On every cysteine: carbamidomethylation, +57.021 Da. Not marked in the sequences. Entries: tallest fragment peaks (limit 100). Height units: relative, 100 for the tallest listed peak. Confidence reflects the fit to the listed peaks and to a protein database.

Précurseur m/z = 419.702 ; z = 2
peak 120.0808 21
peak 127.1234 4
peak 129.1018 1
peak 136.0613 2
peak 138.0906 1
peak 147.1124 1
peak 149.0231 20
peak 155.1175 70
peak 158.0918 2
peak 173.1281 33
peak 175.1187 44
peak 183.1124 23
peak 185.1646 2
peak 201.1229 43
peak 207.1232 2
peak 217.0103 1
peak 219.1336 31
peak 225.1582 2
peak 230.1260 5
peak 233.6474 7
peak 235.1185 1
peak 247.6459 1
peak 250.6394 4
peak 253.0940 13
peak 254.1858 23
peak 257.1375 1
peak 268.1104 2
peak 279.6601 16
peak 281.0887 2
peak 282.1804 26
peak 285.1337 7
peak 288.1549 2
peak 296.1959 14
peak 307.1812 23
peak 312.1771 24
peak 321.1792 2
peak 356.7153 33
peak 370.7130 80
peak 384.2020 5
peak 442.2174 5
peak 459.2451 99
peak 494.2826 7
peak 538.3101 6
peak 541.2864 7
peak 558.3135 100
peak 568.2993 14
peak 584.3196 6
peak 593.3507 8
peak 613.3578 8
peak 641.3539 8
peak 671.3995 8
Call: none found
Precursor neutral mass: 837.389 Da

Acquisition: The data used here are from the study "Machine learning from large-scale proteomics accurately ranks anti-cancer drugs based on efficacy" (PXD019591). Sample organism: Homo sapiens. Experimental condition: material: cancer cell line. Cleavage enzyme: trypsin. The spectra were recorded on Q Exactive Plus.